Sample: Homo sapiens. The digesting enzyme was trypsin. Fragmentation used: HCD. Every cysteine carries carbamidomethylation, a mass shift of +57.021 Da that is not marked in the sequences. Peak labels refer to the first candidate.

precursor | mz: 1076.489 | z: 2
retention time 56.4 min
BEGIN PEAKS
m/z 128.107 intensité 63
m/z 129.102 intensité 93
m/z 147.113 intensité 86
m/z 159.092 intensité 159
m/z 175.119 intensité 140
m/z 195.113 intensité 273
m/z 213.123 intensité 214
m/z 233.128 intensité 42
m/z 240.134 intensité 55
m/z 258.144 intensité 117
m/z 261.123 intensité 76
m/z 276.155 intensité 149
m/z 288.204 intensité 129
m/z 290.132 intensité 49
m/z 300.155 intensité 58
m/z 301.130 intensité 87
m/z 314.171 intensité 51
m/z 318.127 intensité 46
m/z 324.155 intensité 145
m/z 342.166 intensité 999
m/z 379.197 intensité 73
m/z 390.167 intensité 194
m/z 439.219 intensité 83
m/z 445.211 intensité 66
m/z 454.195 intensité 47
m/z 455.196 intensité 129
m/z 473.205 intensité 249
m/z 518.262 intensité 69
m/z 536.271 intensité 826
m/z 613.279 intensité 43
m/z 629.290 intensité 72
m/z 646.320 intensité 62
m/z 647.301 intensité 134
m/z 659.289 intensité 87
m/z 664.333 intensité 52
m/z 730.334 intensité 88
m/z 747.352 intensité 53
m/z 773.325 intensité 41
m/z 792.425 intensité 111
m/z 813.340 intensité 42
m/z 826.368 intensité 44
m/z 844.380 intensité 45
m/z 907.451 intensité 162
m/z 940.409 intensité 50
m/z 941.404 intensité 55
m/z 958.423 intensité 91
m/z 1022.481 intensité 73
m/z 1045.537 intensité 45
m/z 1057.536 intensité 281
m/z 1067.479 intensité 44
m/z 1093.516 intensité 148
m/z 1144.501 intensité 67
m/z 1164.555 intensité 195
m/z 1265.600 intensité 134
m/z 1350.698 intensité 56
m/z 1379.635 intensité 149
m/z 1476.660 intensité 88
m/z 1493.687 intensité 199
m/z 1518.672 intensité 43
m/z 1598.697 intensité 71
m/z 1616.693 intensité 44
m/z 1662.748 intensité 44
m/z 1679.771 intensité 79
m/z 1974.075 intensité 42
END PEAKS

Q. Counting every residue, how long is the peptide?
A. Its length is 18 residues.

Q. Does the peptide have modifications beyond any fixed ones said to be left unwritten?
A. Yes. Modification(s): acetylation on the N-terminus.

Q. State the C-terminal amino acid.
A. Lysine (K)

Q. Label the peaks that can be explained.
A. y1 +K at 147.113; y2 +E at 276.155; y3 +Y at 439.219; y4 +P at 536.271; y5 +Q at 664.333; y6 +K at 792.425; y7 +D at 907.451; y8 +D at 1022.481; y9 +A at 1093.516; y10 +A at 1164.555; y11 +T at 1265.600; y12 +N at 1379.635; y13 +N at 1493.687; y13^2 at 747.352; y14 +W at 1679.771; b2 +[Acetyl]-LG at 213.123; b3 +E at 342.166; b4 +M at 473.205; b5 +W at 659.289; b6 +N at 773.325; b14 at 1616.693; y1-18 at 129.102; y2-18 at 258.144; y4-18 at 518.262; y5-18 at 646.320; y5-17 at 647.301; y13-17 at 1476.660; y14-17 at 1662.748; b2-18 at 195.113; b3-18 at 324.155; b4-18 at 455.196; b14-18 at 1598.697; a1 at 128.107; a3 at 314.171; a4 at 445.211; prec-18^2 at 1067.479; int(PY-28) at 233.128; int(PY) at 261.123; int(MW-28) at 290.132; int(WN) at 301.130; int(MW) at 318.127; int(PYE) at 390.167; immonium W at 159.092

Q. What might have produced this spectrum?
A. [Acetyl]-LGEMWNNTAADDKQPYEK (very strong)